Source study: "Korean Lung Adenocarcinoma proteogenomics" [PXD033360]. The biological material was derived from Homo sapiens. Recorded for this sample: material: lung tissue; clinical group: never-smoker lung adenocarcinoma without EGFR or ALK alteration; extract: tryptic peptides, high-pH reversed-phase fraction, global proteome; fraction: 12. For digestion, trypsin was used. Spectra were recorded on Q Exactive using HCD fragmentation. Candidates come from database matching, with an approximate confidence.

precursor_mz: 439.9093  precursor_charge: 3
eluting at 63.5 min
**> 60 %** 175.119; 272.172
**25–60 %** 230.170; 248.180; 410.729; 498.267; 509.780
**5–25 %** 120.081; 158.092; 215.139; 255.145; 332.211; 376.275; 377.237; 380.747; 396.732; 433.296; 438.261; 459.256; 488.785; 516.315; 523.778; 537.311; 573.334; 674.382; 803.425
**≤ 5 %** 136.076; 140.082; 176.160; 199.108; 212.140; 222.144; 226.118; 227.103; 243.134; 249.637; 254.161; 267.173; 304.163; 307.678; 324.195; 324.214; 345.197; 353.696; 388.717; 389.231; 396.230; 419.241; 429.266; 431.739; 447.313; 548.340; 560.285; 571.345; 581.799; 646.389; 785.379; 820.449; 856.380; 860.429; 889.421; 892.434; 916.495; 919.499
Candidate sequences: {"[+229.1629]-FRGTEPEPR": 0.99}
Mods: a TMT 6/10/11-plex tag on the N-terminus
Chemical formula: C55[13C]4H93N16[15N]O17
Mass error: +1.6 ppm
Matched intensity: 58%
Backbone bonds with an ion: 6 of 8
Species: Homo sapiens
Order not fixed by the main ion series: G3-E5
Peaks accounted for: 120.081 [imm(F)] | 158.092 [y1-NH3] | 175.119 [y1] | 199.108 [int. EP-CO] | 227.103 [int. EP] | 230.170 [whole tag] | 249.637 [y4++] | 254.161 [y2-H2O] | 255.145 [y2-NH3] | 267.173 [b2++] | 272.172 [y2] | 377.237 [b1] | 410.729 [b5++] | 459.256 [b6++] | 498.267 [y4] | 516.315 [b2-NH3] | 523.778 [b7++] | 573.334 [b3-NH3] | 674.382 [b4-NH3] | 785.379 [y7] | 803.425 [b5-NH3] | 820.449 [b5]